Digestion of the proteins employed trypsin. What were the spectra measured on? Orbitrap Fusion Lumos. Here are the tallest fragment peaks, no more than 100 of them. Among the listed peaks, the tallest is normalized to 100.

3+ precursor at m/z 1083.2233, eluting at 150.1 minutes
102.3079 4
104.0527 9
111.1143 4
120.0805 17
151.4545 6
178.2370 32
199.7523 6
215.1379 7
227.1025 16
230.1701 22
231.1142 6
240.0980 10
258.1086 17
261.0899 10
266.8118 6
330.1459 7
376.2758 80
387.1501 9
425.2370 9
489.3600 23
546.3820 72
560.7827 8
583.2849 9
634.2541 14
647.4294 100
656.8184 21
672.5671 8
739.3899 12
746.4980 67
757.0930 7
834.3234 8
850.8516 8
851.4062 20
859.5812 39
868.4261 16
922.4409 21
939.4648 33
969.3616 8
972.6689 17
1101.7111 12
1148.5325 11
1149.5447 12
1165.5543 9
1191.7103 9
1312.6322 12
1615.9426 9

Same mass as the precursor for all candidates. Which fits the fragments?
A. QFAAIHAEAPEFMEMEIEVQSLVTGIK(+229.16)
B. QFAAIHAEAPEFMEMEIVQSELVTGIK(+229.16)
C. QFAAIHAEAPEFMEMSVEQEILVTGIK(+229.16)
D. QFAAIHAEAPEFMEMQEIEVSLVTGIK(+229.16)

QFAAIHAEAPEFMEMSVEQEILVTGIK(+229.16), labeled C. How many b and y ions match? 13 for A, 13 for B, 15 for C and 13 for D.

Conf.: 0.99
Peak identities: imm(M) (104.0527), imm(F) (120.0805), internal-PE (227.1025), whole tag (230.1701), internal-EQ-H2O (240.0980), internal-EQ (258.1086), internal-ME (261.0899), b3-NH3 (330.1459), y1 (376.2758), internal-EQE (387.1501), y2 (489.3600), y3 (546.3820), b11²⁺ (583.2849), internal-PEFME (634.2541), y4 (647.4294), b12²⁺ (656.8184), b7 (739.3899), y5 (746.4980), b8-NH3 (851.4062), y6 (859.5812), b8 (868.4261), b9-NH3 (922.4409), b9 (939.4648), y7 (972.6689), y8 (1101.7111), b11-NH3 (1148.5325), b11-NH3 13C (1149.5447), b11 (1165.5543), b12 (1312.6322)